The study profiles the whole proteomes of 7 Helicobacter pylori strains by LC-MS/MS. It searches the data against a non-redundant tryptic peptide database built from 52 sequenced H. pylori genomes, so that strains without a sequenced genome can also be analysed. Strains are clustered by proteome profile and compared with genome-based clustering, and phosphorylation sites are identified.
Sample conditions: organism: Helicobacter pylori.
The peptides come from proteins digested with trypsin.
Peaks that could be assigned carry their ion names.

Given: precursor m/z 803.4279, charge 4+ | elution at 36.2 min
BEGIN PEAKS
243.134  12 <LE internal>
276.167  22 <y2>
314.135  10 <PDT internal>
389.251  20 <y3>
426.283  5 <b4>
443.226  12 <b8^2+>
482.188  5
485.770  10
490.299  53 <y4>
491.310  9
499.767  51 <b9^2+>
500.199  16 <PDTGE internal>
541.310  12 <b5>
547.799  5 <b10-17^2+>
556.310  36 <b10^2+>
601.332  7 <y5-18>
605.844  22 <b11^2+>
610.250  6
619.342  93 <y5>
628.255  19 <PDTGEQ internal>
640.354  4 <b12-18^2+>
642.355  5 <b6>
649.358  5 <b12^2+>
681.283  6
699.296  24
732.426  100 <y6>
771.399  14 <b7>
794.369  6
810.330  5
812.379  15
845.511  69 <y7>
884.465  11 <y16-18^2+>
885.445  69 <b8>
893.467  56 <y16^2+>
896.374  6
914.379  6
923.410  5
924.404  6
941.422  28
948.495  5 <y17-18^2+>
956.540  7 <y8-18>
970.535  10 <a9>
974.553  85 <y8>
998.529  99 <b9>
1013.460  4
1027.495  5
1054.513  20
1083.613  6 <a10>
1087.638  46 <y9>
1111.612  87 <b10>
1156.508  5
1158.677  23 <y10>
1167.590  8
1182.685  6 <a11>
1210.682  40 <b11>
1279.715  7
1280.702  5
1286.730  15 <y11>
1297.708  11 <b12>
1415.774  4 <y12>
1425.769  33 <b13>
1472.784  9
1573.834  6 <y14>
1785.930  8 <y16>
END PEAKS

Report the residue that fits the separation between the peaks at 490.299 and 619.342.
Gap 129.043: glutamate (E), residue mass 129.043.

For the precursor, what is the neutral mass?
A neutral mass of 3209.682 Da follows from (m/z − 1.00728) × 4.

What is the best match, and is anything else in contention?
RLGVDTENLLVSQPDTGEQALEILETITR [99%]

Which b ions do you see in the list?
b4, b5, b6, b7, b8, b9, b10, b11, b12 and b13.

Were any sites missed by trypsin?
Uncut after R1; total 1.

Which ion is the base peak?
Assignment for m/z 732.426: y6, i.e. the last 6 residues (LETITR), charge 1+.